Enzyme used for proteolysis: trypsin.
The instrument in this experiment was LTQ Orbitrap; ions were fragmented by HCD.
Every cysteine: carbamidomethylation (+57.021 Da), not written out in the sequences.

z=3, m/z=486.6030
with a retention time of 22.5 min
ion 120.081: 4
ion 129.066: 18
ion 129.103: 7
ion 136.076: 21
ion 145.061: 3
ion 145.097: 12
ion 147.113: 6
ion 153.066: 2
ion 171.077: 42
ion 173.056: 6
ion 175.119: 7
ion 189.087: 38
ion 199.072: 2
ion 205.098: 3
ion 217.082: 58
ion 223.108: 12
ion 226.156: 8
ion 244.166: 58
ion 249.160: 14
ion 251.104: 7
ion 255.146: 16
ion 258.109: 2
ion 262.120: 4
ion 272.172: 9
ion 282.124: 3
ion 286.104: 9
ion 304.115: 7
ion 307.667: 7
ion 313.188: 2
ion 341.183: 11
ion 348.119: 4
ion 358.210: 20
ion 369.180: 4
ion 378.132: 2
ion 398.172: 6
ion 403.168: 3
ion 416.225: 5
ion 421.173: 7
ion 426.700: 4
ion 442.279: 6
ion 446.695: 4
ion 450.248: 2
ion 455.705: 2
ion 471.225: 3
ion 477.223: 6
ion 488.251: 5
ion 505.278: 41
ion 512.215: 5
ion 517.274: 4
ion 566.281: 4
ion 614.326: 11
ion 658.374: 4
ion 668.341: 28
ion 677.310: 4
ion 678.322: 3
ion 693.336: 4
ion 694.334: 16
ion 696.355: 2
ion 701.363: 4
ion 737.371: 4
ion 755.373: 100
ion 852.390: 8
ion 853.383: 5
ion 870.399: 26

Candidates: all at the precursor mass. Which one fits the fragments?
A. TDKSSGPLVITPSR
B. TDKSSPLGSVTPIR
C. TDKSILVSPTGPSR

Option C. The b and y ion matches total 2 for A, 2 for B and 8 for C.

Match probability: 0.90
Assignments: 217.082 b2, 189.087 a2, 614.326 y6, 175.119 y1, 307.667 y6^2, 416.225 y4, 658.374 b6, 517.274 y5, 701.363 y7, 199.072 b2-H2O
Apparently also in the isolation window: TDSYFNPK, charge 2, m/z 486.23; its peaks: 147.113 y1, 244.166 y2, 304.115 b3, 358.210 y3, 505.278 y4, 668.341 y5, 755.373 y6, 870.399 y7